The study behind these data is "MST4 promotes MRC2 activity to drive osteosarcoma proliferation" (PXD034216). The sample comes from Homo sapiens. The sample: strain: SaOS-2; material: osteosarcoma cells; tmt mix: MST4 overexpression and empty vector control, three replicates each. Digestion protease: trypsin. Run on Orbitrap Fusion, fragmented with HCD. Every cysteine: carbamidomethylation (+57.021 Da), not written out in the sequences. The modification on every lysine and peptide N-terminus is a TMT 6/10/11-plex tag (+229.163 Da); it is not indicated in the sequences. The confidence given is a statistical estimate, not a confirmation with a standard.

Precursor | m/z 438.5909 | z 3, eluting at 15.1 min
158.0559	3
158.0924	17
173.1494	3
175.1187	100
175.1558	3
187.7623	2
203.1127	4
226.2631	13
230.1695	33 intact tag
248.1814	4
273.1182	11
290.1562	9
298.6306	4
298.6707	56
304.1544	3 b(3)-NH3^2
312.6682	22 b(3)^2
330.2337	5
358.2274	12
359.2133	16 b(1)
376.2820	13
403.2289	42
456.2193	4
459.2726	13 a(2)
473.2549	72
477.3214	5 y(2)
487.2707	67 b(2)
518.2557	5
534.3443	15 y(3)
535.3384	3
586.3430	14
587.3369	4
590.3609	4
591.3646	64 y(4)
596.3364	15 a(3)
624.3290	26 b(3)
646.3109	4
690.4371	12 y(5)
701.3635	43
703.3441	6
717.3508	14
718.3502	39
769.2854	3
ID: EQHVGGTK
Match confidence: 99%
PTMs: only the fixed ones
Monoisotopic mass: 1312.7505 Da
Intensity explained: 36%
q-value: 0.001
Protein match: Mediator of DNA damage checkpoint protein 1 (MDC1, Q14676)
Location: 675-682
Protein's organism: Homo sapiens
Stretches of unproven order: T7-K8